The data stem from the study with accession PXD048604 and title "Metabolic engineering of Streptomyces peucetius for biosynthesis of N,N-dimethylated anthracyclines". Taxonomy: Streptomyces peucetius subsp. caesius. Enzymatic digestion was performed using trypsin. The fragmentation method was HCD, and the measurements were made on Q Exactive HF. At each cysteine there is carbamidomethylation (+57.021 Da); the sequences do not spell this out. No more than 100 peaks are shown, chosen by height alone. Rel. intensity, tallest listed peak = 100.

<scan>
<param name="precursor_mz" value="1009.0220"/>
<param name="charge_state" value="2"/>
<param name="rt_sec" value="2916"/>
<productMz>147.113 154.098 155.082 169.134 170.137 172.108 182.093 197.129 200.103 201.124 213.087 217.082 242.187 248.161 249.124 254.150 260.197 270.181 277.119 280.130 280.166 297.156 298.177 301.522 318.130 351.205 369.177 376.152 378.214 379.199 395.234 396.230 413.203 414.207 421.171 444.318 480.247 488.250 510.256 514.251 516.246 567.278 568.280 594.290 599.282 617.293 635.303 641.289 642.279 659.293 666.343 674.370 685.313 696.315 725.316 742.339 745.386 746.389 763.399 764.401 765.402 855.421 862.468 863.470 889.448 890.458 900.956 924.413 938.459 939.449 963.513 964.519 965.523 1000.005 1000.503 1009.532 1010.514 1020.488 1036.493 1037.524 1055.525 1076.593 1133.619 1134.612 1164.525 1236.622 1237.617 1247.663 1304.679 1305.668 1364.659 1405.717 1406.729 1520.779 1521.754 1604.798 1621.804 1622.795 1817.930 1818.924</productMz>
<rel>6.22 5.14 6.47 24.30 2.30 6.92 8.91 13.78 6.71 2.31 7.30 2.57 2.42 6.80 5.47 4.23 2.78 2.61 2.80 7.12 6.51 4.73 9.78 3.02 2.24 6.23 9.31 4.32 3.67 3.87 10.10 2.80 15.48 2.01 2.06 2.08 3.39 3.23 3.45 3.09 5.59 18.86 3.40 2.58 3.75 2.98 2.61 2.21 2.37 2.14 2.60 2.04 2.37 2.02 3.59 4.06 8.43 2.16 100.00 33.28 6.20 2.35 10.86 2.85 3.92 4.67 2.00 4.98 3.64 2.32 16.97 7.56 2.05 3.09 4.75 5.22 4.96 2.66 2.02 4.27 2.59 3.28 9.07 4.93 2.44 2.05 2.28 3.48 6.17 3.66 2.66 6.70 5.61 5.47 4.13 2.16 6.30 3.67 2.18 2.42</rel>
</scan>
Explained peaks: y1 +K (147.113); y2 +T (248.161); y4 +DF (510.256); y5 +G (567.278); y6 +V (666.343); y7 +P (763.399); y8 +V (862.468); y9 +T (963.513); y10 +I (1076.593); y11 +G (1133.619); y12 +N (1247.663); y13 +G (1304.679); y16 +TDT (1621.804); y18 +PV (1817.930); b2 +QA (200.103); b3 +P (297.156); y7-H2O (745.386); b2-H2O (182.093); b3-NH3 (280.130); b4-H2O (378.214); b4-NH3 (379.199); b5-NH3 (480.247); b6-H2O (594.290); b7-NH3 (696.315); b10-NH3 (924.413); b13-H2O (1236.622); b13-NH3 (1237.617); b17-H2O (1604.798); a2 (172.108); p-H2O^2 (1000.005); p-NH3^2 (1000.503); PV-CO internal (169.134); PV internal (197.129); VT internal (201.124); TD internal (217.082); FT internal (249.124); PVG internal (254.150); PVT-H2O internal (280.166); PVT internal (298.177); TDT internal (318.130); PVGD internal (369.177); PVTD internal (413.203); GDFT internal (421.171); PVTDT internal (514.251); PVGDF internal (516.246); PVGDFT internal (617.293); PV-CO internal M+1 (170.137); PVTD internal M+1 (414.207); y5 M+1 (568.280); y7-H2O M+1 (746.389); y7 M+1 (764.401); y7 M+2 (765.402); y8 M+1 (863.470); y9 M+1 (964.519); y9 M+2 (965.523); y11 M+1 (1134.612); y16 M+1 (1622.795); y18 M+1 (1818.924)
Sequences that fit:
1) QAPVTDTGNGITVPVGDFTK, probability 0.99
Formula: C88H141N23O31; Calculated monoisotopic mass: 2016.0164 Da; Bonds covered: 15 of 19; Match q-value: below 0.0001; Taxon: Streptomyces peucetius; Measured neutral mass: 2016.029 Da